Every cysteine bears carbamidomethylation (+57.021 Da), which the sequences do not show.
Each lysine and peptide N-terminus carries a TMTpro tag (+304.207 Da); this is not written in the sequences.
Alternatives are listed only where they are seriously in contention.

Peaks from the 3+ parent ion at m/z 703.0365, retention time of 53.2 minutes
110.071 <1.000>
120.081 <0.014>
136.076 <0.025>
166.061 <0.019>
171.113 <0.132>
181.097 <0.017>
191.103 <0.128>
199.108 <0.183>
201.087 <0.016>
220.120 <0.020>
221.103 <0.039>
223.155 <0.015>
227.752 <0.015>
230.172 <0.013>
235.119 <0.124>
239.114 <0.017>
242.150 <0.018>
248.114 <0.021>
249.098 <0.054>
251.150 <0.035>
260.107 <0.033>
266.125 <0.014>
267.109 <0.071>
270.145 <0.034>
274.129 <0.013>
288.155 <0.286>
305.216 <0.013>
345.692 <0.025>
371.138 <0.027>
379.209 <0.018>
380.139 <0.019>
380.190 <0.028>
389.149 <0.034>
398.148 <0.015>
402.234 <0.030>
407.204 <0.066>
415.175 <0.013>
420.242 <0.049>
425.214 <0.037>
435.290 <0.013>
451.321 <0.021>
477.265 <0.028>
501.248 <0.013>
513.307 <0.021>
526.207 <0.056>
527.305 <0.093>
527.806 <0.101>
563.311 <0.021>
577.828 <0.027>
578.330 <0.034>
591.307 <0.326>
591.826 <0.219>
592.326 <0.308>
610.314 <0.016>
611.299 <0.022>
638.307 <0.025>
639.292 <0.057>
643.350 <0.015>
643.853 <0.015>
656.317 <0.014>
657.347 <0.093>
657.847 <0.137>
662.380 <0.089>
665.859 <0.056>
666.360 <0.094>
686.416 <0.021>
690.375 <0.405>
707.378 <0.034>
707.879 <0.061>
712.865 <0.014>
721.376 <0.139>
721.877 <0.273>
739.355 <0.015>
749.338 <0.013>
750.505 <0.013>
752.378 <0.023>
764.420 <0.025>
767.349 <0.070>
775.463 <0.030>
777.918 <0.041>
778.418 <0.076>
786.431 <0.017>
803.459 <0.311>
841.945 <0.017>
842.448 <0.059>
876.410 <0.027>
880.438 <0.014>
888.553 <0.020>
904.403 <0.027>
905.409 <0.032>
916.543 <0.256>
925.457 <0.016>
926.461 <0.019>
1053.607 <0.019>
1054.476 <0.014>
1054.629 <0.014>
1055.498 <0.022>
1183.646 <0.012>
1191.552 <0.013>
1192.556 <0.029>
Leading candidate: DGNVLLHEMQIQHPTA (high)
PTMs: only the fixed ones
Elemental formula: C85[13C]7H148N24[15N]2O28S
Calculated monoisotopic mass: 2106.0853 Da
Precursor mass error: +1.1 ppm
Intensity explained: 80%
Backbone bonds with an ion: 14 of 15
Protein's organism: Homo sapiens
Specificity: one end was not made by the enzyme
Residues the ladder does not order: T15-A16
Annotation: imm. H = 110.071 | internal-PT-CO = 171.113 | internal-PT-H2O = 181.097 | y2 = 191.103 | internal-PT = 199.108 | internal-LH-CO = 223.155 | internal-HP = 235.119 | internal-HE-CO = 239.114 | internal-QI = 242.150 | internal-HE-H2O = 249.098 | internal-LH = 251.150 | internal-MQ = 260.107 | internal-QH = 266.125 | internal-HE = 267.109 | y3-H2O = 270.145 | y3 = 288.155 | tag ion = 305.216 | internal-EMQ-H2O = 371.138 | internal-IQH = 379.209 | internal-HEM-H2O = 380.139 | internal-LHE = 380.190 | internal-EMQ = 389.149 | internal-HEM = 398.148 | y4-H2O = 407.204 | b1 = 420.242 | y4 = 425.214 | b2 = 477.265 | internal-MQIQ = 501.248 | internal-HEMQ = 526.207 | b7 2+ = 527.305 | b7 2+ M+1 = 527.806 | a3 = 563.311 | b3 = 591.307 | b8 2+ = 591.826 | b8 2+ M+1 = 592.326 | b9 2+ = 657.347 | b9 2+ M+1 = 657.847 | a4 = 662.380 | y6 = 666.360 | b4 = 690.375 | b10-NH3 2+ = 712.865 | b10 2+ = 721.376 | a5 = 775.463 | b11 2+ = 777.918 | b11 2+ M+1 = 778.418 | b5-NH3 = 786.431 | b5 = 803.459 | b12 2+ = 841.945 | a6 = 888.553 | b6 = 916.543 | y8 = 925.457 | y8 M+1 = 926.461 | b7 = 1053.607 | y10 = 1191.552

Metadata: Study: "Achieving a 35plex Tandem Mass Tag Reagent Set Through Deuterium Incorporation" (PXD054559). Taxonomy: Homo sapiens. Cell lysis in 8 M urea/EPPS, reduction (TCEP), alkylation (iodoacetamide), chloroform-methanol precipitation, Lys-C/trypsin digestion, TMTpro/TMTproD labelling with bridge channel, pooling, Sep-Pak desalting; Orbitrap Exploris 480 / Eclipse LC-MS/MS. Experimental condition: material: cells. Protein cleavage by trypsin. Acquired with HCD fragmentation.